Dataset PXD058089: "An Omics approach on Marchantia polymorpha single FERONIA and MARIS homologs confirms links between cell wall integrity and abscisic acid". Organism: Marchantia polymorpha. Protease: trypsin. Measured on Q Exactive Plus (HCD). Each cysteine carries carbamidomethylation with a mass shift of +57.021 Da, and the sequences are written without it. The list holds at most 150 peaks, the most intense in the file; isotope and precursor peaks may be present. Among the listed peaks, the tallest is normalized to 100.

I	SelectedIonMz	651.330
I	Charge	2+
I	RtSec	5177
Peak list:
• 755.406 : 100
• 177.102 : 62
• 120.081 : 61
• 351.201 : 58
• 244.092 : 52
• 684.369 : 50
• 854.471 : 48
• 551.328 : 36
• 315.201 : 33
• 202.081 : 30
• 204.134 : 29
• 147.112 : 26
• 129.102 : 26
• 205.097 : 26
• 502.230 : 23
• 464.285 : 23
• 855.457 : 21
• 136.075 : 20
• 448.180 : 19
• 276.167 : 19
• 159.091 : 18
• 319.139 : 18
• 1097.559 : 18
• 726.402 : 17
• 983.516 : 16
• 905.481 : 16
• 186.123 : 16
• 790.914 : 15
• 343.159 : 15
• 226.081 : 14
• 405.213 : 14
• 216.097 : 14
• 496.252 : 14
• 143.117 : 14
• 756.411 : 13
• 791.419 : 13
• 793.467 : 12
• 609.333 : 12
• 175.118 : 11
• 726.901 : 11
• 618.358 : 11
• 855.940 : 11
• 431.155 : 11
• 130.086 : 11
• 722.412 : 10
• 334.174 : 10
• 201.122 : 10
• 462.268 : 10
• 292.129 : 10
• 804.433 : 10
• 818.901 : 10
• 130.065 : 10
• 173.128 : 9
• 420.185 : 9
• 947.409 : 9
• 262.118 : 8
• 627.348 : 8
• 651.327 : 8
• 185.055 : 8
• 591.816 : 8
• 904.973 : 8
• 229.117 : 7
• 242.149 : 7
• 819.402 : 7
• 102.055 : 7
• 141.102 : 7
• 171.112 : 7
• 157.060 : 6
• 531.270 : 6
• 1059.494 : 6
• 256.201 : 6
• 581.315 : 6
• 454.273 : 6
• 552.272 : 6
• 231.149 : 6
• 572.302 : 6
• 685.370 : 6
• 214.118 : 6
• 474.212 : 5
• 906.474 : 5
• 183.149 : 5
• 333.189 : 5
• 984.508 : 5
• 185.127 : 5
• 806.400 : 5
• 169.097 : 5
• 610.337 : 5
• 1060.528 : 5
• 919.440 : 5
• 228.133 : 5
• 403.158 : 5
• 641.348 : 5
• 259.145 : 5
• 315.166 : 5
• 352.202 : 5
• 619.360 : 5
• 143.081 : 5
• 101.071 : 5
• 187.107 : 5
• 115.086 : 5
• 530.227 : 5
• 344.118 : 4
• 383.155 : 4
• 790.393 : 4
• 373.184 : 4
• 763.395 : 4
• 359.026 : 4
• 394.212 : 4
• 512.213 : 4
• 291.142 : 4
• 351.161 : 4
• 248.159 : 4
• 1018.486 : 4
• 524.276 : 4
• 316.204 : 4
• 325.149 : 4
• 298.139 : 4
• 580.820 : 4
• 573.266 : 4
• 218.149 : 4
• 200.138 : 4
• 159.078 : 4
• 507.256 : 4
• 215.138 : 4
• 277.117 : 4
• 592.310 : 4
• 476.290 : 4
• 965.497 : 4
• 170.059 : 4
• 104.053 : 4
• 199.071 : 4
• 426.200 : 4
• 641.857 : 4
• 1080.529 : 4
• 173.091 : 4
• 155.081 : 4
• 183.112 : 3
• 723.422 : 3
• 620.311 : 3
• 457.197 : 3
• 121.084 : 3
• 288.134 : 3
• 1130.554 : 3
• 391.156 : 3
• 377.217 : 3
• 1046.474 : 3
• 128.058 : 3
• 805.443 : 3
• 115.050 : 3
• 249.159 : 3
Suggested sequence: GFNEVAGYLFGK (99%)
Modified residues: none | Elemental formula: C62H88N14O17 | Calculated monoisotopic mass: 1300.6452 Da | Intensity explained: 54% | Organism: Marchantia polymorpha
Peak assignments: imm(E) (102.055), imm(F) (120.081), imm(F) isotope (121.084), y1-H2O (129.102), y1-NH3 (130.086), imm(Y) (136.075), VA-CO internal (143.117), y1 (147.112), VA internal (171.112), a2 (177.102), y2-H2O (186.123), y2-NH3 (187.107), EV-CO internal (201.122), y2 (204.134), b2 (205.097), NE-CO internal (216.097), NE-H2O internal (226.081), VAG internal (228.133), EV internal (229.117), NE internal (244.092), FN internal (262.118), a3 (291.142), AGY internal (292.129), b3 (319.139), NEV-H2O internal (325.149), y3-H2O (333.189), y3-NH3 (334.174), NEV internal (343.159), y3 (351.201), y3 isotope (352.202), AGYL internal (405.213), a4 (420.185), b4-NH3 (431.155), b4 (448.180), y4 (464.285), b5-NH3 (530.227), y5 (627.348), parent++ (651.327), y6 (684.369), y6 isotope (685.370), y7 (755.406), y7 isotope (756.411), y8 (854.471), y9-H2O (965.497), y9 (983.516), y10 (1097.559)